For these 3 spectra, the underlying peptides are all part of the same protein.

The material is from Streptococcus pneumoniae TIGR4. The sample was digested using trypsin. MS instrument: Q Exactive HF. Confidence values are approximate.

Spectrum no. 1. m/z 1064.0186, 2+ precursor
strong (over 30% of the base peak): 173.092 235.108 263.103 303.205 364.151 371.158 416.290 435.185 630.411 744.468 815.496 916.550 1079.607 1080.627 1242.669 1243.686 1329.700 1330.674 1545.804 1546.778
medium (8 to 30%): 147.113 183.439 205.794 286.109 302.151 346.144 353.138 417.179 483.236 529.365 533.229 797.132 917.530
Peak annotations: 147.113 y_1+ +K, 303.205 y_3+ +GV, 416.290 y_4+ +L, 529.365 y_5+ +I, 630.411 y_6+ +T, 744.468 y_7+ +N, 815.496 y_8+ +A, 916.550 y_9+ +T, 1079.607 y_10+ +Y, 1242.669 y_11+ +Y, 1329.700 y_12+ +S, 1545.804 y_14+ +SE, 173.092 b_2+ +AT, 435.185 b_4+ +FD, 302.151 b_3-H2O+, 417.179 b_4-H2O+, 235.108 FS internal, 263.103 FD internal, 364.151 TFD internal
Leading candidate: ATFDFSESYYTANTILGVK (99%)

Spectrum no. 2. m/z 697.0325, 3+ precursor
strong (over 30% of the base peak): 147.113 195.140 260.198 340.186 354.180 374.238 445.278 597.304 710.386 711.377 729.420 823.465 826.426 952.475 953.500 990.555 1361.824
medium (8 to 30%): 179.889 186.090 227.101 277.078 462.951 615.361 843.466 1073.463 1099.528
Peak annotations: 147.113 y_1+ +K, 260.198 y_2+ +L, 374.238 y_3+ +N, 445.278 y_4+ +A, 729.420 y_7+ +NGL, 843.466 y_8+ +N, 990.555 y_9+ +F, 952.475 y_17++, 597.304 b_6+, 710.386 b_7+ +L, 823.465 b_8+ +I, 1099.528 b_10+ +EM[+15.9949], 826.426 y_8-NH3+, 354.180 b_4-NH3+, 227.101 PE internal, 340.186 PEL internal
Leading candidate: KGANPELIEM[+15.9949]FNNGLANLK (99%)

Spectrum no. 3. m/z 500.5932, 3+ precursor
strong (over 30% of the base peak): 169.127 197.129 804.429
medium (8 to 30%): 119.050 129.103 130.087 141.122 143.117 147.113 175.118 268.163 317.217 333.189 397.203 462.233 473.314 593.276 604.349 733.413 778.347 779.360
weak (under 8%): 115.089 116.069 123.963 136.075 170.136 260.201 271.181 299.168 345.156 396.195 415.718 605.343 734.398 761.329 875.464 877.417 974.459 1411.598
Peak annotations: 175.118 y_1+ +R, 333.189 y_3+ +AS, 462.233 y_4+ +E, 593.276 y_5+ +M, 778.347 y_7+ +GQ, 877.417 y_8+ +V, 974.459 y_9+ +P, 761.329 y_7-NH3+, 605.343 b_7-H2O+
Leading candidate: GGIQAVPVGQMEASR (99%)

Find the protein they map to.
Amino acid ABC transporter, amino acid-binding protein/permease protein (SP_1241, A0A0H2UQ91).

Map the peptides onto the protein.
ATFDFSESYYTANTILGVK (342-360), KGANPELIEMFNNGLANLK (455-473), GGIQAVPVGQMEASR (615-629).

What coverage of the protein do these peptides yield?
53 of 721 amino acid residues (7%).